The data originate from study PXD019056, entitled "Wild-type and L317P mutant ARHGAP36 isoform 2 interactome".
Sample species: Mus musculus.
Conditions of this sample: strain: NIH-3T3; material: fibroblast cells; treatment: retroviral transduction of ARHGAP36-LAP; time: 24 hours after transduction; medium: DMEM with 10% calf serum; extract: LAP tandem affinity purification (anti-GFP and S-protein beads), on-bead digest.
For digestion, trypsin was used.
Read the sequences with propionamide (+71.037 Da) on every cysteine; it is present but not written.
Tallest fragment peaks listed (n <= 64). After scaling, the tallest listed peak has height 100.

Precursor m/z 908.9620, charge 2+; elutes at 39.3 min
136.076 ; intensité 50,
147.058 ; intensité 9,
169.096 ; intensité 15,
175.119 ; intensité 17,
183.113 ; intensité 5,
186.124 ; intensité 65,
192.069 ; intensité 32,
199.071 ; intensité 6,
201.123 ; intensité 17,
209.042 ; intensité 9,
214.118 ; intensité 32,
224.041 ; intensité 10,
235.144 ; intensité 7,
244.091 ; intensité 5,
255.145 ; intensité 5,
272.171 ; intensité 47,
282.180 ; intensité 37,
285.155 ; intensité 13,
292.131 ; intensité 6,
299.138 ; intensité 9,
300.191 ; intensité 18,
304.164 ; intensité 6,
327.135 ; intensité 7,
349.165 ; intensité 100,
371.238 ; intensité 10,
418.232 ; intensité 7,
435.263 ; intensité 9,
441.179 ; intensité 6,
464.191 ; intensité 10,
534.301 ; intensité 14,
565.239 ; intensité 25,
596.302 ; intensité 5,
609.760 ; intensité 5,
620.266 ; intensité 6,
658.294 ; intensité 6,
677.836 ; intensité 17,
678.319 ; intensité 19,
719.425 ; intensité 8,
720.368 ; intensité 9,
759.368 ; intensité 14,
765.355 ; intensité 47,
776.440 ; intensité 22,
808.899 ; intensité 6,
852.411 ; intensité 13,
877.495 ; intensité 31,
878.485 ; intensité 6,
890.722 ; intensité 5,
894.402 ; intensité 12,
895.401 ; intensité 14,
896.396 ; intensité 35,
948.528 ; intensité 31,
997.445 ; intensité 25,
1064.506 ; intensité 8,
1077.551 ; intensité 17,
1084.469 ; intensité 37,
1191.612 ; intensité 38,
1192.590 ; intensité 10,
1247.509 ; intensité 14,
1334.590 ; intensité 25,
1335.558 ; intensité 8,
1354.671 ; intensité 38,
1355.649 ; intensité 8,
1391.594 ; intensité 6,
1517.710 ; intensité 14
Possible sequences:
#1 ISVYYNEATGGKYVPR (confidence 99%)
PTMs: none
Chemical formula: C83H125N21O25
Mass error: -3.4 ppm
Bond coverage: 14 of 15
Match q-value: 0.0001
Protein match: Tubulin beta-5 chain (Tubb5, P99024)
Protein positions: 47-62
Protein's organism: Mus musculus
Precursor neutral mass: 1815.909 Da
Residues the ladder does not order: G11-K12
Annotated peaks: y1 (175.119), y2 (272.171), y3 (371.238), y4 (534.301), y6 (719.425), y7 (776.440), y8 (877.495), y9 (948.528), y10 (1077.551), y11 (1191.612), y11 2+ (596.302), y12 (1354.671), y12 2+ (677.836), y13 (1517.710), y13 2+ (759.368), y14 2+ (808.899), y15 2+ (852.411), b2 (201.123), b3 (300.191), y2-NH3 (255.145), b2-H2O (183.113), b3-H2O (282.180), int GK (186.124), int NE (244.091), int YY-CO (299.138), int YY (327.135), int YYN (441.179), Y immonium (136.076)